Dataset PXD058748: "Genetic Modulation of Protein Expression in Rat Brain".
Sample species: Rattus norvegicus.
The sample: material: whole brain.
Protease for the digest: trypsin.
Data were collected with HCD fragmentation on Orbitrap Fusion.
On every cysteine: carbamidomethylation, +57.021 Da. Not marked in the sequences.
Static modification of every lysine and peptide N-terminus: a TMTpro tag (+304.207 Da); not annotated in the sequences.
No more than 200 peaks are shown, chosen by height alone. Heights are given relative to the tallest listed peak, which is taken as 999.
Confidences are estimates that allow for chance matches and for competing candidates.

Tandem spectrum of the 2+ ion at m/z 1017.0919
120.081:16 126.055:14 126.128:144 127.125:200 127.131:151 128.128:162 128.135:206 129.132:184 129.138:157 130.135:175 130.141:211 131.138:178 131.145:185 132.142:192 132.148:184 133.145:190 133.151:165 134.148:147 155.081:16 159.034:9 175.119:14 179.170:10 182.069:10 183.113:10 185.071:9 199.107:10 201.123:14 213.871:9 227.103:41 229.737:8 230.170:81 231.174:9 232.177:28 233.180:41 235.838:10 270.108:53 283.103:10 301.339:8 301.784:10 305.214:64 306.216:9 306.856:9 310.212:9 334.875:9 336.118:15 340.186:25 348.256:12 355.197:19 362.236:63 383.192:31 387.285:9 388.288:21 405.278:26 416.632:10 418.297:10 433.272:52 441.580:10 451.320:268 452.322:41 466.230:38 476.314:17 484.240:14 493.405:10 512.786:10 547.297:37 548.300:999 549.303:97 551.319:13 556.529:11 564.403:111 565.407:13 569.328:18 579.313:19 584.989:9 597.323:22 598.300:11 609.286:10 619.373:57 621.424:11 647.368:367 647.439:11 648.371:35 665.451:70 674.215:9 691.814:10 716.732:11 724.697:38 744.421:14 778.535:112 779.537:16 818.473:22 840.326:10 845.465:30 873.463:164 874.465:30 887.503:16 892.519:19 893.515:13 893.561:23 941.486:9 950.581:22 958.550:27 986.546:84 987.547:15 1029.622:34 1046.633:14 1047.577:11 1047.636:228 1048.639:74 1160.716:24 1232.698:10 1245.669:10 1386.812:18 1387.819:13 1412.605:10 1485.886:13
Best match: GADVPEIPGDLTLK
Confidence: almost certain, 99%
Mods: only the fixed ones | Theoretical neutral mass: 2032.1702 Da | Bond coverage: 13 of 13 | Source protein: Rho GTPase activating protein 32 (Arhgap32, A0ABK0LN08) | Residues: 89-102 | Residues the ladder does not order: none
Marked peaks: 548.300 is b(3); 647.368 is b(4); 451.320 is y(1); 1047.636 is y(7); 130.141 is reporter; 128.135 is reporter; 127.125 is reporter; 132.142 is reporter; 133.145 is reporter; 131.145 is reporter; 129.132 is reporter; 132.148 is reporter; 131.138 is reporter; 130.135 is reporter; 133.151 is reporter; 873.463 is b(6); 128.128 is reporter; 129.138 is reporter; 127.131 is reporter; 134.148 is reporter; 126.128 is reporter; 778.535 is y(4); 564.403 is y(2); 549.303 is b(3) isotope; 986.546 is b(7); 1048.639 is y(7) isotope; 665.451 is y(3); 305.214 is whole tag; 362.236 is b(1); 619.373 is a(4); 270.108 is internal PGD; 433.272 is b(2); 452.322 is y(1) isotope; 227.103 is internal PE; 648.371 is b(4) isotope; 1029.622 is y(7)-H2O; 383.192 is internal ADVP; 874.465 is b(6) isotope; 845.465 is a(6); 958.550 is a(7); 405.278 is a(2); 340.186 is internal PEI; 1160.716 is y(8); 893.561 is y(5); 950.581 is y(6); 597.323 is internal PGDLTL; 1386.812 is y(10); 779.537 is y(4) isotope; 155.081 is internal PG; 987.547 is b(7) isotope; 484.240 is internal PGDLT; 744.421 is b(5); 1387.819 is y(10) isotope; 565.407 is y(2) isotope; 1485.886 is y(11); 647.439 is y(3)-H2O; 609.286 is internal PEIPGD; 199.107 is internal PE-CO; 306.216 is whole tag isotope